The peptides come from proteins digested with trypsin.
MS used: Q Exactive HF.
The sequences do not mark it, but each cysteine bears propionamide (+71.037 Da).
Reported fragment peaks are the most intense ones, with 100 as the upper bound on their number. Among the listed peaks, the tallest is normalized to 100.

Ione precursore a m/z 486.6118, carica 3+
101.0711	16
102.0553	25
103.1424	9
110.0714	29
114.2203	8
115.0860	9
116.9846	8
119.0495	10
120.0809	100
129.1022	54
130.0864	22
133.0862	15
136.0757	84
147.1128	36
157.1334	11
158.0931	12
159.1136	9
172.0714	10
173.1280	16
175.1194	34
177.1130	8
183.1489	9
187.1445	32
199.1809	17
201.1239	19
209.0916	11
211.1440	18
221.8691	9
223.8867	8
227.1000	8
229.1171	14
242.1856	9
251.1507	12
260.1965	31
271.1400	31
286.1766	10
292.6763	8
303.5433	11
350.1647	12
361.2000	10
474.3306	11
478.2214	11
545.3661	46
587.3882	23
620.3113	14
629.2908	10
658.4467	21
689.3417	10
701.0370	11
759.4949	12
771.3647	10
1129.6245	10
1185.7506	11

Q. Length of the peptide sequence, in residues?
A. It has 14 residues.

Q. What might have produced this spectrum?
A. NGVLDEATIATILK
P(correct): 0.99

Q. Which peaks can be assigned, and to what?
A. E immonium = 102.0553 | y1-H2O = 129.1022 | y1-NH3 = 130.0864 | y1 = 147.1128 | b2 = 172.0714 | y3 2+ = 187.1445 | y2-H2O = 242.1856 | y2 = 260.1965 | b3 = 271.1400 | int(ATI) = 286.1766 | y4 = 474.3306 | y5 = 545.3661 | y6 = 658.4467 | y7 = 759.4949

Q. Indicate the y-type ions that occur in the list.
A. y1, y2, y3, y4, y5, y6 and y7.

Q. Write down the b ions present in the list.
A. b2 and b3.

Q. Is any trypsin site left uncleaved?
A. No missed cleavages.

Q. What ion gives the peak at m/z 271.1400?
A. The m/z 271.1400 peak is b3, meaning the first 3 residues (NGV), charge 1+.